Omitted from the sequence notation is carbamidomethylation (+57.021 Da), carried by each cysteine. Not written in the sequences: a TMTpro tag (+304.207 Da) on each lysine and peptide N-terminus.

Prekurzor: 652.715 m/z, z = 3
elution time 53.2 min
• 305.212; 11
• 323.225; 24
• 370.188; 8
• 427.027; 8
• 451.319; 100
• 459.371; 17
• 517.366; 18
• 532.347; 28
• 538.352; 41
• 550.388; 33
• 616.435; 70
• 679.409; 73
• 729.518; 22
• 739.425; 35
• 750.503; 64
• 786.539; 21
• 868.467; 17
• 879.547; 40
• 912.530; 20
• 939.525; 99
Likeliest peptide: LVVLGSSQESNSK, 0.99
Mods: only the fixed ones | Chemical formula: C72[13C]14H148N18[15N]4O28 | Calculated monoisotopic mass: 1955.1185 Da | Matched intensity: 45% | Bonds covered: 8 of 12 | Protein: Tetratricopeptide repeat protein 28 (TTC28, Q96AY4) | Organism: Homo sapiens | Measured neutral mass: 1955.123 Da | Order not fixed by the main ion series: L1-V2, S6-Q8, S10-N11
Assignments:
ion	m/z
intact tag	305.212
y1	451.319
b2	517.366
y2	538.352
b3	616.435
b4	729.518
y4	739.425
b5	786.539
y5	868.467

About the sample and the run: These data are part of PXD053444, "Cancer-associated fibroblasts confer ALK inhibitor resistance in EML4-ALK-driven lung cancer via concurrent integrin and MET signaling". Organism(s): Homo sapiens. The study asks how cancer-associated fibroblasts make EML4-ALK-driven non-small cell lung cancer cells resistant to ALK kinase inhibitors. Cell-type-specific labelling with amino acid precursors (CTAP) was combined with TMTpro 16-plex expression proteomics to compare cancer cells in monoculture and in coculture with fibroblasts, treated with vehicle (DMSO) or an ALK inhibitor, with 4 replicates each. All runs here are high-pH fractions of one multiplexed pool. Recorded for this sample: run type: fraction series; extract: whole proteome (no phospho-enrichment); tmt channels: vehicle (DMSO) or ALK inhibitor (AL1), monoculture or coculture with fibroblasts, 4 replicates each; fraction: 21. Cleaved with trypsin. Instrument = Q Exactive.